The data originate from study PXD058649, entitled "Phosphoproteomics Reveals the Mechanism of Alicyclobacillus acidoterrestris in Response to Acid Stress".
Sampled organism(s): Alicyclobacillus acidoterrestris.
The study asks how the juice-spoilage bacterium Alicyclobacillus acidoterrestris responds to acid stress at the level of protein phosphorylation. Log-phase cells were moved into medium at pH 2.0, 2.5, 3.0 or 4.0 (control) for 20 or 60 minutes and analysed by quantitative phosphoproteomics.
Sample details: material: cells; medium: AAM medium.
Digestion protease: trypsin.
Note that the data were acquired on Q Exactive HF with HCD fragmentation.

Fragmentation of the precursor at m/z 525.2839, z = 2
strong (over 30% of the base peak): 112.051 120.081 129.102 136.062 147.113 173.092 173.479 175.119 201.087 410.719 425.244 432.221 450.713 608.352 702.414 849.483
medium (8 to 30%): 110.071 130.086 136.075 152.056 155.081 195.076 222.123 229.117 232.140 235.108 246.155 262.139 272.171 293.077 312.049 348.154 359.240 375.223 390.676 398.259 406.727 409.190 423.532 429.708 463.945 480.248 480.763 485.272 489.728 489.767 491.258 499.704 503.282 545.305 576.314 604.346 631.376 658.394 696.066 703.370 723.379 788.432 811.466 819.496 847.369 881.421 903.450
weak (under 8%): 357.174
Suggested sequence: AEFAKQIDK [very high, 99%]
Elemental formula: C47H76N12O15
Theoretical neutral mass: 1048.5553 Da
Neutral mass: 1048.553 Da
Fragment ions:
147.11	y1
262.14	y2
375.22	y3
503.28	y4
631.38	y5
702.41	y6
849.48	y7
425.24	y7^2
489.77	y8^2
201.09	b2
348.15	b3
788.43	b7
903.45	b8
129.10	y1-H2O
130.09	y1-NH3
485.27	y4-H2O
480.76	y8-H2O^2
173.09	a2
357.17	int. QID
120.08	Imm-F